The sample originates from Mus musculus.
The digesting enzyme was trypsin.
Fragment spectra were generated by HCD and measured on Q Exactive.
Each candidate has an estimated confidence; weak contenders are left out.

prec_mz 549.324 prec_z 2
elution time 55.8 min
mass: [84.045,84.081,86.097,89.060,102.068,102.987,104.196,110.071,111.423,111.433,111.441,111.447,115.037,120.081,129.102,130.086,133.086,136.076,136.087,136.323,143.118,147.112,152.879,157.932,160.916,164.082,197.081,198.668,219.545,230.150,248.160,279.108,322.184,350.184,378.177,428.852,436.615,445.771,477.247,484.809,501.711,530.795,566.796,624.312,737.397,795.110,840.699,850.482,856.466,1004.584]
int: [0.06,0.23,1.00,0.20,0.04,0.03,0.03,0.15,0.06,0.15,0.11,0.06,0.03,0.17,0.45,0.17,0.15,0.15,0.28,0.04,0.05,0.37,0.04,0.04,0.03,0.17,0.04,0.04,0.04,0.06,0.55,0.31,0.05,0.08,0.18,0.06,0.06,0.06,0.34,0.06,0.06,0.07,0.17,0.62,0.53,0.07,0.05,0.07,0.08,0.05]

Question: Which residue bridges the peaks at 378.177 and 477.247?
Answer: Difference 99.070, in line with valine (V) (residue mass 99.068).

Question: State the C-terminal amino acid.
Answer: K, lysine.

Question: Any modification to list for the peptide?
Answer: Yes: an acetaldehyde adduct on the N-terminus.

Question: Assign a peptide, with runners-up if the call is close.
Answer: [+26.0157]-HDVVFLITK [90%]

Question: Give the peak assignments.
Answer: 84.081 is immonium K-NH3; 86.097 is immonium L/I; 110.071 is immonium H; 120.081 is immonium F; 129.102 is y1-H2O; 130.086 is y1-NH3; 136.087 is a1; 147.112 is y1; 164.082 is b1; 230.150 is y2-H2O; 248.160 is y2; 279.108 is b2; 350.184 is a3; 378.177 is b3; 477.247 is b4; 624.312 is b5; 737.397 is b6; 850.482 is b7

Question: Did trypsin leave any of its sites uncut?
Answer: No missed cleavages.

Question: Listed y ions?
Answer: y1 and y2.

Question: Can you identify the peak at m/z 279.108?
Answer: m/z 279.108 represents b2, namely the first 2 residues (HD), charge 1+.